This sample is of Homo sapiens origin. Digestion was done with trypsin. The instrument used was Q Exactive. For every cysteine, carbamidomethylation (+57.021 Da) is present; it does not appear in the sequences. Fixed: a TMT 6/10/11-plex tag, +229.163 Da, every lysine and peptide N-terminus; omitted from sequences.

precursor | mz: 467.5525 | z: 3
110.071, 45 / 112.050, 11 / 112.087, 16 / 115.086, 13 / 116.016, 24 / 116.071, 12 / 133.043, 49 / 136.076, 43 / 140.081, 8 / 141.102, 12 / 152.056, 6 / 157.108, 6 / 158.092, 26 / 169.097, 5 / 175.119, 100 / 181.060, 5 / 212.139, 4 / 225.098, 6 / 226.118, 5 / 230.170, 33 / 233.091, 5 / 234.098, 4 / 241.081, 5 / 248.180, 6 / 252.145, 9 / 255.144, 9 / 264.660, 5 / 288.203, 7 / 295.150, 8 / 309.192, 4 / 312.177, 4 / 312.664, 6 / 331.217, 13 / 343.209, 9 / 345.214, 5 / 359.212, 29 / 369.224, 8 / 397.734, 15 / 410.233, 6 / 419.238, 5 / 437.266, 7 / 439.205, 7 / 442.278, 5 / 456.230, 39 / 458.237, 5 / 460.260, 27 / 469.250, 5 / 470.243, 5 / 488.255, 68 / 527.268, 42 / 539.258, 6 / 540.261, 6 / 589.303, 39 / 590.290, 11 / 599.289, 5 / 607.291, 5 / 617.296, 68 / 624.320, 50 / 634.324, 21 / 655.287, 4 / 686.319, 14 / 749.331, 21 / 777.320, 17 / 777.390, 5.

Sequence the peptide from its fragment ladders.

A neutral mass of 1399.636 Da follows from the precursor at m/z 467.5525 with charge 3+.

y series, C-terminal end first, starting from the mass of water plus a proton (19.018):
y1 175.119: +156.101 = R
y2 312.177: +137.058 = H
y4 456.230: +144.053 = a gap (could be G + S, in either order)
y5 527.268: +71.038 = A
y6 624.320: +97.052 = P
Last y ion to MH+: 776.32 = a gap, not read here

Stepping through the b ions from the N-terminus, beginning from a proton (1.007):
b1 359.212: +358.205 = E with the terminal +229.16
b2 488.255: +129.043 = E
b3 617.296: +129.041 = E
b4 777.320: +160.024 = C(+57.02)

From these steps alone: EEECPA<gap 144.053>HR.

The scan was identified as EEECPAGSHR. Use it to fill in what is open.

GS accounts for the 144.053 gap (calc. 144.053).
Whole peptide: calculated 1399.635 Da, measured 1399.636.

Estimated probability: 99%
Peak annotations:
110.071,imm(H)
112.087,imm(R-NH3)
133.043,imm(C(cam))
141.102,int PA-CO
157.108,y1-H2O
158.092,y1-NH3
169.097,int PA
175.119,y1
225.098,int SH
226.118,int PAG
230.170,cleaved tag
295.150,y2-NH3
312.177,y2
312.664,y6²⁺
331.217,a1
359.212,b1
439.205,y4-NH3
456.230,y4
460.260,a2
470.243,b2-H2O
488.255,b2
527.268,y5
589.303,a3
599.289,b3-H2O
607.291,y6-NH3
617.296,b3
624.320,y6
749.331,a4
777.320,b4